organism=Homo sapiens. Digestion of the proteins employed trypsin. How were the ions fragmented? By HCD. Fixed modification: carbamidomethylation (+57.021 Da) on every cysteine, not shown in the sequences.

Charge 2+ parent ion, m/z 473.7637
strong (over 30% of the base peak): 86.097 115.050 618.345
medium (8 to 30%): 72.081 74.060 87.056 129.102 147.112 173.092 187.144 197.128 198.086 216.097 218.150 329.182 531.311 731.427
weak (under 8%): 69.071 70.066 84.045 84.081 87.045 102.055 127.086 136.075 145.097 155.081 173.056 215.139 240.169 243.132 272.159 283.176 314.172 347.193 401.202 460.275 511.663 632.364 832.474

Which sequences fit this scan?
[Carbamyl]-ATISALEAK
P(correct): 0.99
Other candidates: none in contention

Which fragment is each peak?
- 147.112: y1+
- 218.150: y2+
- 347.193: y3+
- 460.275: y4+
- 531.311: y5+
- 618.345: y6+
- 731.427: y7+
- 832.474: y8+
- 115.050: b1+
- 216.097: b2+
- 329.182: b3+
- 129.102: y1-H2O+
- 198.086: b2-H2O+
- 87.056: a1+
- 187.144: internal-TI-CO
- 197.128: internal-TI-H2O
- 215.139: internal-TI
- 243.132: internal-LE
- 272.159: internal-ISA
- 314.172: internal-ALE
- 401.202: internal-SALE
- 74.060: imm(T)
- 84.045: imm(E-H2O)
- 84.081: imm(K-NH3)
- 86.097: imm(L/I)
- 102.055: imm(E)

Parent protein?
Myosin-10 (MYH10, P35580), residues 1814 to 1822.